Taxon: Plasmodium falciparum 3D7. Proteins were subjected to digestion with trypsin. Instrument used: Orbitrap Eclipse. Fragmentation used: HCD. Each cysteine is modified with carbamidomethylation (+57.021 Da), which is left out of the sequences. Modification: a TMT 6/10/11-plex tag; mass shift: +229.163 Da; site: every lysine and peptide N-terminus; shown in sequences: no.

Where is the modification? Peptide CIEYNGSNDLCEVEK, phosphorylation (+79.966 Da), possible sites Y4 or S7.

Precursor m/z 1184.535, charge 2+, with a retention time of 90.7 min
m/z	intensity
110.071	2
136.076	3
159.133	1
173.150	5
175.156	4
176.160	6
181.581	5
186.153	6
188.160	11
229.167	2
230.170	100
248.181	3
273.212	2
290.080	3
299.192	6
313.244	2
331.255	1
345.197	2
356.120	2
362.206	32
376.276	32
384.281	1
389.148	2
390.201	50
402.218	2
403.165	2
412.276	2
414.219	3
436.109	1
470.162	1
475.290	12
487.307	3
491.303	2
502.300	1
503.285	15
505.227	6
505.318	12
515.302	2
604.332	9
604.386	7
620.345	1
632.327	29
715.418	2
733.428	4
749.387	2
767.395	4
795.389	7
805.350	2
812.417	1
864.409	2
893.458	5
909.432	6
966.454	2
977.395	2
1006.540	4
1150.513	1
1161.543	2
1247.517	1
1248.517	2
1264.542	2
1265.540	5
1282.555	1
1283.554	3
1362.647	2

Supporting ion data: b(4) at 795.389, b(5) at 909.432 and b(6) at 966.454. Fit: S7, not Y4. Position of the modification: S7. Written out: CIEYNGS[Phospho]NDLCEVEK.

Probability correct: 0.99
Peak labels:
230.17 cleaved tag
390.20 b(1)
376.28 y(1)
362.21 a(1)
632.33 b(3)
503.29 b(2)
505.32 y(2)
475.29 a(2)
604.33 a(3)
604.39 y(3)
795.39 b(4)
909.43 b(5)
893.46 y(5)
767.40 a(4)
733.43 y(4)
1006.54 y(6)
487.31 y(2)-H2O
290.08 internal-CE
136.08 imm(Y)
1264.54 b(9)-H3PO4
389.15 internal-DLC
966.45 b(6)
403.17 internal-LCE
715.42 y(4)-H2O